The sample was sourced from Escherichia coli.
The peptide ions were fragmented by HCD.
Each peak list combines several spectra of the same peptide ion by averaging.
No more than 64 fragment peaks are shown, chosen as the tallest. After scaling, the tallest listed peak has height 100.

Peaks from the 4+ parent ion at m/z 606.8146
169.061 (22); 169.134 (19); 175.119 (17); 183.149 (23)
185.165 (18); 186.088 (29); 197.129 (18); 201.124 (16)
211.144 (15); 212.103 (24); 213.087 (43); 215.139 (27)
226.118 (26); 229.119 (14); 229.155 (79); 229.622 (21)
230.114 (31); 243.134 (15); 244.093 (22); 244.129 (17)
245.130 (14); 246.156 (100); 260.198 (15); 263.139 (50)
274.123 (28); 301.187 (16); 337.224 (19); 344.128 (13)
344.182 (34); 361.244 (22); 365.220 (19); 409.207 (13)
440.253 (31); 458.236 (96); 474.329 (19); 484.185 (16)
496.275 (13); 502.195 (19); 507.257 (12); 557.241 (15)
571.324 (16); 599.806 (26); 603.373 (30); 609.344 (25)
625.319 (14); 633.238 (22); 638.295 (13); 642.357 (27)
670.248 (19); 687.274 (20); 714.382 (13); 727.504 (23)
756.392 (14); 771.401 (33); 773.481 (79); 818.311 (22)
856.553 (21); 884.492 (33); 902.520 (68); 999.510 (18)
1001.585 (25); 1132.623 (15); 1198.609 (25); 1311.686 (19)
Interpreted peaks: 175.12 y1 +R, 246.16 y2 +A, 458.24 y4 +PD, 229.62 y4(2+), 571.32 y5 +I, 642.36 y6 +A, 714.38 b6, 771.40 b7 +G, 884.49 b8 +L, 999.51 b9 +D, 1198.61 b11 +QA, 599.81 b11(2+), 1311.69 b12 +I, 756.39 b14(2+) +AE
Candidates:
#1 DSLRELGLDQAIAEAAEAIPDAR (0.99)
Modifications: none
Elemental formula: C102H170N30O38
Monoisotopic mass: 2423.2292 Da